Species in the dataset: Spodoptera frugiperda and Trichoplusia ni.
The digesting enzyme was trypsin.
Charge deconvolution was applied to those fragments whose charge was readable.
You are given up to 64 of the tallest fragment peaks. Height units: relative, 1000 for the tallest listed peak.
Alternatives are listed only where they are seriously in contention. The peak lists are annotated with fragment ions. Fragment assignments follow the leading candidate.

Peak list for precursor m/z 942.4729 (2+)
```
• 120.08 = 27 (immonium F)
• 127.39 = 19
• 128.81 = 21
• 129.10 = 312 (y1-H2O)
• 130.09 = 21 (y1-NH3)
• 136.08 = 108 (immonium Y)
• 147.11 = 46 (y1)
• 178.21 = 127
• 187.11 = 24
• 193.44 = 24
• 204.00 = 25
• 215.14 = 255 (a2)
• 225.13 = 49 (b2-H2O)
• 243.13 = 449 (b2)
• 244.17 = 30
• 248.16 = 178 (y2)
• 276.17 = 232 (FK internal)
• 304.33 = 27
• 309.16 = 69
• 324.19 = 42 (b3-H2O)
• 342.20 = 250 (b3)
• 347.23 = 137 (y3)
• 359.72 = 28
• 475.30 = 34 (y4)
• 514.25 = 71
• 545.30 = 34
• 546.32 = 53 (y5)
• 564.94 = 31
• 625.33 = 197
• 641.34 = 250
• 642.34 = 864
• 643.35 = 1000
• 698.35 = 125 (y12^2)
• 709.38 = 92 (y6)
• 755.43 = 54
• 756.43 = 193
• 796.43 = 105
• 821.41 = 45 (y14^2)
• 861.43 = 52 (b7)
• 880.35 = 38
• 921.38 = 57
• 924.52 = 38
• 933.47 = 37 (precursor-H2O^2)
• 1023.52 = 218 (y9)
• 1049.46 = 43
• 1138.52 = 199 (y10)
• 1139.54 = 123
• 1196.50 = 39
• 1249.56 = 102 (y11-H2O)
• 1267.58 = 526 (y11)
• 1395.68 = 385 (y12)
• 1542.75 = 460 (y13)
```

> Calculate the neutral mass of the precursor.
Using (m/z − 1.00728) × 2, the mass is 1882.931 Da.

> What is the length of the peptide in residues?
Residue count: 16.

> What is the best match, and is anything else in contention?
{"ELVFKEDGQEYAQVTK": 0.99}